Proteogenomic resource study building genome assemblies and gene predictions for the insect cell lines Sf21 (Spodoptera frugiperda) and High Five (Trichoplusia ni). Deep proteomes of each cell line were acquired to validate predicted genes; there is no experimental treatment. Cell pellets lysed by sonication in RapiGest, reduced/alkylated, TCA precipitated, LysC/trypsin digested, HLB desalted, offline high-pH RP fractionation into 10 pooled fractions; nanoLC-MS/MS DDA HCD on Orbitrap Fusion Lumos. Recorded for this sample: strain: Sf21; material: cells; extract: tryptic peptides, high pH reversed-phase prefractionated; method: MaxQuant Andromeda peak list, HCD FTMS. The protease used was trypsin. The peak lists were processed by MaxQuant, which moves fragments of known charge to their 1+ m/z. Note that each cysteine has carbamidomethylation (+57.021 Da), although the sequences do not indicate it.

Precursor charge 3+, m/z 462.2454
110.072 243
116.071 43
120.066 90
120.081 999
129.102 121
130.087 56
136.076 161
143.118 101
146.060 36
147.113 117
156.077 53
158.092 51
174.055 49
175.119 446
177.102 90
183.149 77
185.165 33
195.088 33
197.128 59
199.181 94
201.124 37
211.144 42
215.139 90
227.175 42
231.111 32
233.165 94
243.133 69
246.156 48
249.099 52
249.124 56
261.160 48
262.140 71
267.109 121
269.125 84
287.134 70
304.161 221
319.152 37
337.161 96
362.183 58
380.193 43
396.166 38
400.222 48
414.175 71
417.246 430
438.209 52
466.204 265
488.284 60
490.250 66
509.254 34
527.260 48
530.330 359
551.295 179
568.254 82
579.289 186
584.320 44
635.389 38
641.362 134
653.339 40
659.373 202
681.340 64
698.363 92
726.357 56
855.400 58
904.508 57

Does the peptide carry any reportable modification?
No, there is none to report.

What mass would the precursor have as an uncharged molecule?
1383.714 Da. Working: subtract the proton mass 1.00728 from the m/z, then multiply by 3.

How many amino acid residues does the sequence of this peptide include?
It has 11 residues.

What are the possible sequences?
AQHELFELLER [99%]

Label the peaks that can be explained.
110.072	H immonium
120.081	F immonium
158.092	y1-NH3
175.119	y1
199.181	internal LL-CO
215.139	internal EL-CO
227.175	internal LL
233.165	internal LF-CO
243.133	internal EL
249.099	internal HE-H2O
261.160	internal LF
267.109	internal HE
287.134	y2-NH3
304.161	y2
319.152	b3-H2O
337.161	b3
362.183	internal HEL-H2O
380.193	internal HEL
400.222	y3-NH3
417.246	y3
438.209	a4
466.204	b4
527.260	internal HELF
530.330	y4
551.295	a5
579.289	b5
641.362	y5-H2O
659.373	y5
698.363	a6
726.357	b6
855.400	b7